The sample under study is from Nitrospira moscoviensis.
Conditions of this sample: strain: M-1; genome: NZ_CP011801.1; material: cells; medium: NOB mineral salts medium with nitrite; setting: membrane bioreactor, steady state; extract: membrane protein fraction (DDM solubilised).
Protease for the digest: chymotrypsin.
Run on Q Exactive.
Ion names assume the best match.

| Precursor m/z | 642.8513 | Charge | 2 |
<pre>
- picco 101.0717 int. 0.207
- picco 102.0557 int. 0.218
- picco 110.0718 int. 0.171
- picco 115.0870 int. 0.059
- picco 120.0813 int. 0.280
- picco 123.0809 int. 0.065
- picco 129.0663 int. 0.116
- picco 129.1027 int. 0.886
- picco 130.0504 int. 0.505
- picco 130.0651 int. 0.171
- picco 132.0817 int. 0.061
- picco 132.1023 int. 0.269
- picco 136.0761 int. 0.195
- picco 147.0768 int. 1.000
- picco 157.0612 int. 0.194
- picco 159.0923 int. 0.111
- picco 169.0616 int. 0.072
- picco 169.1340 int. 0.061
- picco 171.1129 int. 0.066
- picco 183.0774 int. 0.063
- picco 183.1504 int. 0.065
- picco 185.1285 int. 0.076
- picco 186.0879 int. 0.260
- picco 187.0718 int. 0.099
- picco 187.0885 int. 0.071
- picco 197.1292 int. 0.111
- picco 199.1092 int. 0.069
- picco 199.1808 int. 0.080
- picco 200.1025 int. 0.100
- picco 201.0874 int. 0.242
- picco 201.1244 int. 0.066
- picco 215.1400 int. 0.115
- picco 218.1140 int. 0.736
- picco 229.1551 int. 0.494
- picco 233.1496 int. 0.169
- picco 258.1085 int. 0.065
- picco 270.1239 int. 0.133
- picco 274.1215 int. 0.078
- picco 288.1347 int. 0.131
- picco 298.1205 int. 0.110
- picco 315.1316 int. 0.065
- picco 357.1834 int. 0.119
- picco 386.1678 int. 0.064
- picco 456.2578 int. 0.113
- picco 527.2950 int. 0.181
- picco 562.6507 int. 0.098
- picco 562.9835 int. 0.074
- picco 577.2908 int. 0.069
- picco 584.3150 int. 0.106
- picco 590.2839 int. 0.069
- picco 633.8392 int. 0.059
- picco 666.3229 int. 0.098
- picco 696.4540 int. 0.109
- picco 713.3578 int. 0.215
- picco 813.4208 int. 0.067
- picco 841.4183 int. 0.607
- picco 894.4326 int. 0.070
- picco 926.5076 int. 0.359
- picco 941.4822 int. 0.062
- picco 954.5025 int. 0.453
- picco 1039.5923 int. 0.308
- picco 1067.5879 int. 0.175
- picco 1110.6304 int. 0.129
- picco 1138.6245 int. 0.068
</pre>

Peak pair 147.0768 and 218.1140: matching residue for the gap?
The residue mass of alanine (A) is 71.0371, which matches the gap of 71.0372.

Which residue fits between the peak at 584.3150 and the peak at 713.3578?
The distance between the peaks is 129.0428, which fits the residue mass of glutamate (E), 129.0426.

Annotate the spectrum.
mz,ion
147.0768,y(1) +Q
218.1140,y(2) +A
456.2578,b(4)
527.2950,b(5) +A
584.3150,b(6) +G
713.3578,b(7) +E
357.1834,b(7)++
841.4183,b(8) +Q
954.5025,b(9) +I
1067.5879,b(10) +I
1138.6245,b(11) +A
129.0663,y(1)-H2O
130.0504,y(1)-NH3
200.1025,y(2)-H2O
201.0874,y(2)-NH3
813.4208,a(8)
926.5076,a(9)
1039.5923,a(10)
1110.6304,a(11)
633.8392,precursor-H2O++
258.1085,AGE internal
315.1316,GEQ internal
386.1678,AGEQ internal
101.0717,Q immonium
102.0557,E immonium

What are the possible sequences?
RDAIAGEQIIAQ - 99%

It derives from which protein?
Uncharacterized protein (NITMOv2_3785, A0A0K2GGW2), residues 32 to 43.